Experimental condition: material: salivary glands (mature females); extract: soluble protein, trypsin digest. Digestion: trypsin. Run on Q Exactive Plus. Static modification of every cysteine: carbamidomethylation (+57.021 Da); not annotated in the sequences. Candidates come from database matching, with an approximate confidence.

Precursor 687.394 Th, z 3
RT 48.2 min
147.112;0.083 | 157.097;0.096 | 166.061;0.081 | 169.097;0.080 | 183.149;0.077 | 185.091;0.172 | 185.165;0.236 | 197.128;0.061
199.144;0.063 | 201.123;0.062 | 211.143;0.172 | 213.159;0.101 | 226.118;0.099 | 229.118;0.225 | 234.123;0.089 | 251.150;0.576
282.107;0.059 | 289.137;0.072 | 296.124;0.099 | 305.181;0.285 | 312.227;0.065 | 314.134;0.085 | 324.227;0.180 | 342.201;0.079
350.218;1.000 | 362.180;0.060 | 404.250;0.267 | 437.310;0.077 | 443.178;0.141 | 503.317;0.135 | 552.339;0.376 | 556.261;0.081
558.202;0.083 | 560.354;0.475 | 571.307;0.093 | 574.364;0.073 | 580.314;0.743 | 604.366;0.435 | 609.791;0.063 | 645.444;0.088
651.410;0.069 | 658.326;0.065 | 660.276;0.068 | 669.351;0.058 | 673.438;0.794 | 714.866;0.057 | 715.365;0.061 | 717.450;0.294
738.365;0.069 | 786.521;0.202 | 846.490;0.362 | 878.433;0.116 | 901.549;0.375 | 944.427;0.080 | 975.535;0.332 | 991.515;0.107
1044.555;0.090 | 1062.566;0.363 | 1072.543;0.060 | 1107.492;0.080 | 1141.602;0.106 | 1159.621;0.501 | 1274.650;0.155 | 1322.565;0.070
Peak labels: no ion series assigned
Best hit: no confident match
Observed mass: 2059.160 Da